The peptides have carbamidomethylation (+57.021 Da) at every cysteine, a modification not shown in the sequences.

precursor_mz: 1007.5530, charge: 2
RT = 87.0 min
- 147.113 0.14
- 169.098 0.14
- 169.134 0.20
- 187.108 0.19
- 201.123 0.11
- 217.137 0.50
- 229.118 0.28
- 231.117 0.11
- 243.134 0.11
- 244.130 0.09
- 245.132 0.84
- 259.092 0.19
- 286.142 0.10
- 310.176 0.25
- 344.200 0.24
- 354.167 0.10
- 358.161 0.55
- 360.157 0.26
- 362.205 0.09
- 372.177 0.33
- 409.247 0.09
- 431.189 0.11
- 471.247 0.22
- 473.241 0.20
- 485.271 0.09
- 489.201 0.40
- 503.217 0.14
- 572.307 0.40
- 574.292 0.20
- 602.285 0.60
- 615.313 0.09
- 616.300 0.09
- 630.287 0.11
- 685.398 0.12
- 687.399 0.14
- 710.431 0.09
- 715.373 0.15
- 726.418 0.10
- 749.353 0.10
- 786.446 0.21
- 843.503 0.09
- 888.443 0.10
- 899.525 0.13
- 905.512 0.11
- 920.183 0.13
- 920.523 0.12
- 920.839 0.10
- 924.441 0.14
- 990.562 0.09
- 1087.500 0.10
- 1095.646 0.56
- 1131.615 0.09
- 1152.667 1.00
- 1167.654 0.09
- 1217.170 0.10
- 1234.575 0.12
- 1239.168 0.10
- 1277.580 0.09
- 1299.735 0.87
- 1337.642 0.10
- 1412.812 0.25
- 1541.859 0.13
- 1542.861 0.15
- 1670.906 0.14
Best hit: IMVEEIFGPVLTIYVYK (confidence 0.99)
Modifications: none
Formula: C98H152N18O25S
Precursor mass error: +0.9 ppm
Explained intensity: 74%
Cleavages seen: 14 of 16
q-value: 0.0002
Measured neutral mass: 2013.091 Da
Fragment matches: 147.11 y1, 201.12 VE-CO internal, 217.14 a2, 229.12 VE internal, 231.12 MV internal, 243.13 EI internal, 245.13 b2, 259.09 EE internal, 310.18 y2, 344.20 b3, 354.17 EEI-H2O internal, 358.16 VEE internal, 360.16 MVE internal, 372.18 EEI internal, 409.25 y3, 471.25 VEEI internal, 473.24 b4, 489.20 MVEE internal, 572.31 y4, 574.29 a5, 602.29 b5, 685.40 y5, 715.37 b6, 786.45 y6, 899.53 y7, 1095.65 y9, 1152.67 y10, 1299.74 y11, 1412.81 y12, 1541.86 y13, 1542.86 y13 13C, 1670.91 y14

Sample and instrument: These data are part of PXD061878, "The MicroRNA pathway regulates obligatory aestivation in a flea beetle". The biological material was derived from Psylliodes chrysocephalus. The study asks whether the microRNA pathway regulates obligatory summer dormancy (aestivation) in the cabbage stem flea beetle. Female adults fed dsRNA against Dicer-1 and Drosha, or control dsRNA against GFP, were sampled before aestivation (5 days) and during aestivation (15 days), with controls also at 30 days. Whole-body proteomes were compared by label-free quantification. Recorded for this sample: material: whole body, adult females (pool of 4). Digestion: trypsin. Spectra were recorded on Q Exactive using HCD fragmentation.